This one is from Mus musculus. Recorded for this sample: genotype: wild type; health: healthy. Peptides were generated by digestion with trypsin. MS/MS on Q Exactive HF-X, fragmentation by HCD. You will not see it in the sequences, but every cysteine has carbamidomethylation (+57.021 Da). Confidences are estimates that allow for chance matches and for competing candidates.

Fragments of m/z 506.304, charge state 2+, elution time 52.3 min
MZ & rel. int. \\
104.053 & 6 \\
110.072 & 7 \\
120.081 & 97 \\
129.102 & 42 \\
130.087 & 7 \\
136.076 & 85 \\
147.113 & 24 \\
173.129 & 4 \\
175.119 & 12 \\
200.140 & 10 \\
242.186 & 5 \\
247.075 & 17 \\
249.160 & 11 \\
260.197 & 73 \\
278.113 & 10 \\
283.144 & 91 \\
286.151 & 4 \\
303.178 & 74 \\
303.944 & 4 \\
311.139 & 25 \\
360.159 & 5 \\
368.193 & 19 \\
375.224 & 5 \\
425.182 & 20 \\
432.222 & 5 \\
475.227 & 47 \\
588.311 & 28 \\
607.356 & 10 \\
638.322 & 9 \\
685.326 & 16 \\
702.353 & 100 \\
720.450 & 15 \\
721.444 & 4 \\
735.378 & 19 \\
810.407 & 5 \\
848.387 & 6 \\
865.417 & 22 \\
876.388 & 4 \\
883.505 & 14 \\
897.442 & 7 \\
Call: KYIGYVIR
Confidence: good, 90%
PTMs: none
Calculated monoisotopic mass: 1010.5913 Da
Share of listed intensity explained: 14%
Cleavages seen: 4 of 7
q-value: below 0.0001
From protein: Collagen alpha-3(VI) chain (Col6a3, E9PWQ3)
Location: 2637-2644
Precursor neutral mass: 1010.593 Da
Stretches of unproven order: G4-I7
What each peak is:
- 175.119: y1
- 607.356: y5
- 720.450: y6
- 883.505: y7
- 136.076: imm(Y)